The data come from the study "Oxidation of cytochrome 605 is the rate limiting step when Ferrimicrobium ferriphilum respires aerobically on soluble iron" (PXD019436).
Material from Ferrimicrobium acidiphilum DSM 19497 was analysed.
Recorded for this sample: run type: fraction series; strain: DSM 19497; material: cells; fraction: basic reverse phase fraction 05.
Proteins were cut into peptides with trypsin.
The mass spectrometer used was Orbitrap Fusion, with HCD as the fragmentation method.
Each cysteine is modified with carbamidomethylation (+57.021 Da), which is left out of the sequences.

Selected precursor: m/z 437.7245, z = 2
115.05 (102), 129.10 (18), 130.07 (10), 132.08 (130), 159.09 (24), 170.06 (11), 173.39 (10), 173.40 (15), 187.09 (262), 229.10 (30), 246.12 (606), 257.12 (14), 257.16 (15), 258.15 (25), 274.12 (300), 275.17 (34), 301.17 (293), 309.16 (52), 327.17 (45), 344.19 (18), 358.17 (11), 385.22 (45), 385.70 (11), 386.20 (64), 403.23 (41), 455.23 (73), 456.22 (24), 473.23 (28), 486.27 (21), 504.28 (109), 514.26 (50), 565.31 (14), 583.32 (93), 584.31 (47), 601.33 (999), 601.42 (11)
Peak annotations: 129.10 [y1-H2O] | 159.09 [W immonium] | 246.12 [a2] | 257.12 [int QQ] | 257.16 [y2-H2O] | 258.15 [y2-NH3] | 274.12 [b2] | 275.17 [y2] | 301.17 [y5^2] | 309.16 [int PTQ-H2O] | 327.17 [int PTQ] | 358.17 [int TQQ] | 385.22 [y3-H2O] | 385.70 [y6-NH3^2] | 386.20 [y3-NH3] | 403.23 [y3] | 455.23 [int PTQQ] | 486.27 [y4-H2O] | 504.28 [y4] | 583.32 [y5-H2O] | 601.33 [y5]
Top hit: SWPTQQK [99%]
Modifications: none; Precursor error: -0.0 ppm; Cleavages seen: 4 of 6; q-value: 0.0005; Protein's organism: Ferrimicrobium acidiphilum